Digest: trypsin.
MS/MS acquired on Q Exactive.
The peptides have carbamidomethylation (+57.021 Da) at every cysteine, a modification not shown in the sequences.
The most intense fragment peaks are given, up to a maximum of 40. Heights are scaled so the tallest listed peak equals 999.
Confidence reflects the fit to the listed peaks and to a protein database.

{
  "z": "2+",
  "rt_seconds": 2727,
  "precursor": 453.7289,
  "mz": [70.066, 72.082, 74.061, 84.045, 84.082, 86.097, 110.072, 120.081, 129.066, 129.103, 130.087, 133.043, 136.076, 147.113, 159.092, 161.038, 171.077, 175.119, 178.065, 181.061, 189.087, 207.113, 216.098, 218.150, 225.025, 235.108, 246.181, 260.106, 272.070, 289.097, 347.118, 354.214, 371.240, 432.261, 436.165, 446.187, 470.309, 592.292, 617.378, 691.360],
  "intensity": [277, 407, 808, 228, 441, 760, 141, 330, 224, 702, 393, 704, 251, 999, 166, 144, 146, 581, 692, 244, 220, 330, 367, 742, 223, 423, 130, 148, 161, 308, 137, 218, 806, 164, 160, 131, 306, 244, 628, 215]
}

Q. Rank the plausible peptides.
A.
1) TNVCWVK (confident)

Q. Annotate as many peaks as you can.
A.
147.113 → y1+
74.061 → a1+
133.043 → Imm-C(cam)
129.103 → y1-H2O+
84.082 → Imm-K-NH3
72.082 → Imm-V
130.087 → y1-NH3+
216.098 → b2+
592.292 → y4+
691.360 → y5+
159.092 → Imm-W
432.261 → y3+
446.187 → VCW internal
246.181 → y2+

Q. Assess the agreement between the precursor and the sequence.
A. The m/z should be 453.7287 in theory, so the error is +0.4 ppm.